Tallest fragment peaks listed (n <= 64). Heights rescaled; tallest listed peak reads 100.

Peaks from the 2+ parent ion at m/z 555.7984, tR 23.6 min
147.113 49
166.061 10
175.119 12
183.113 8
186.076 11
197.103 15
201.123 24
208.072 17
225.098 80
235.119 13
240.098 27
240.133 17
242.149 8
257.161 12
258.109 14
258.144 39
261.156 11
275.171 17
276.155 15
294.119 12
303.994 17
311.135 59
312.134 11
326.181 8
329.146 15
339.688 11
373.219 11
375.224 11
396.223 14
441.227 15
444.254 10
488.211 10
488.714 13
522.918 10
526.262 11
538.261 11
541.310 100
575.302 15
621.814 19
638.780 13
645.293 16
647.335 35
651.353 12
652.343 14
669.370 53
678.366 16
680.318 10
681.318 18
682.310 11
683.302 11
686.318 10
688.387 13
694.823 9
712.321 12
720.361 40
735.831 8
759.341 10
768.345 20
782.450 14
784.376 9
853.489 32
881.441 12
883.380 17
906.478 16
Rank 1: EQAIQPAPTR
Chance of being right: 99%
Runners-up: n/a
Calculated mass: 1109.5829 Da; Bond coverage: 7 of 9; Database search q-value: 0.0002; Source protein: SH3 domain containing 19 (SH3D19, A0AAA9S1V3); Residues: 515-524; Protein's organism: Bos taurus; Observed mass: 1109.582 Da; Residues whose order the peaks leave open: E1-Q2, P8-T9
Explained peaks: y1 175.119, b2-H2O 240.098, b2 258.109, b3-H2O 311.135, y6-H2O++ 326.181, b3 329.146, y3 373.219, y4 444.254, y5 541.310, y6-H2O 651.353, y6-NH3 652.343, y6 669.370, b7-H2O 720.361, y7 782.450, y8 853.489

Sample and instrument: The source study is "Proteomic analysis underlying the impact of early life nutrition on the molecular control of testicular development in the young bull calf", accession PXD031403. Material from Bos taurus was analysed. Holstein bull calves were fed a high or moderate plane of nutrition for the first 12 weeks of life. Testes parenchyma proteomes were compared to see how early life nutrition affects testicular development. The sample: material: testes parenchyma. Enzyme used for proteolysis: trypsin. The instrument was Q Exactive, and the fragmentation method was HCD.